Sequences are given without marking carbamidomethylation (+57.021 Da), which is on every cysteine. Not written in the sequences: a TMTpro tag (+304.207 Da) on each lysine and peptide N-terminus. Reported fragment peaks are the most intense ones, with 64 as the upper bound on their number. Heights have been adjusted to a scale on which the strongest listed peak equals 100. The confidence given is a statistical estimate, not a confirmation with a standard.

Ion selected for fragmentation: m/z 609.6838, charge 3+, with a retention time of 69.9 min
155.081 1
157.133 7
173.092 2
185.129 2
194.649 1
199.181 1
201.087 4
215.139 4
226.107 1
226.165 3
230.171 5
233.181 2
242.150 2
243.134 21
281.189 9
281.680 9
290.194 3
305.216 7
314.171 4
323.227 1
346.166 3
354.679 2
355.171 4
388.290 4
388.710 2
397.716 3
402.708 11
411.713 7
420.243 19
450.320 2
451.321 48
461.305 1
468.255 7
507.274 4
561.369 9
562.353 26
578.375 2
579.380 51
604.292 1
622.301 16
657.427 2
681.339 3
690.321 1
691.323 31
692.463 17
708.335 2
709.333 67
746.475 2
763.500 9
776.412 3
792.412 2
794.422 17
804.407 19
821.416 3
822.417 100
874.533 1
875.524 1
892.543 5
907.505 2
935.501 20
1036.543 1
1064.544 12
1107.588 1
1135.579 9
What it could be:
1. N(+0.98)SDSILEAIQK: 99%
Chemical formula: C67[13C]14H137N15[15N]4O27; Calculated mass: 1826.0282 Da; Share of listed intensity explained: 87%; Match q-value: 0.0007; Protein match: NADH dehydrogenase [ubiquinone] flavoprotein 2, mitochondrial (NDUFV2, P19404); Protein positions: 144-154; Organism: Homo sapiens
Fragment annotation: 451.321 -> y1, 226.165 -> y1^2, 579.380 -> y2, 290.194 -> y2^2, 692.463 -> y3, 763.500 -> y4, 892.543 -> y5, 420.243 -> b1, 507.274 -> b2, 622.301 -> b3, 709.333 -> b4, 822.417 -> b5, 935.501 -> b6, 1064.544 -> b7, 1135.579 -> b8, 561.369 -> y2-H2O, 562.353 -> y2-NH3, 281.680 -> y2-NH3^2, 746.475 -> y4-NH3, 874.533 -> y5-H2O, 875.524 -> y5-NH3, 604.292 -> b3-H2O, 691.323 -> b4-H2O, 804.407 -> b5-H2O, 681.339 -> a4, 794.422 -> a5, 907.505 -> a6, 1036.543 -> a7, 1107.588 -> a8, 157.133 -> internal AI-CO, 173.092 -> internal EA-CO, 185.129 -> internal AI, 201.087 -> internal EA, 215.139 -> internal LE-CO, 242.150 -> internal IQ, 243.134 -> internal LE, 314.171 -> internal LEA, 305.216 -> intact tag

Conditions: In terms of species, the sample is from Homo sapiens. Sample conditions: material: cells. For digestion, trypsin was used. The fragmentation method was HCD.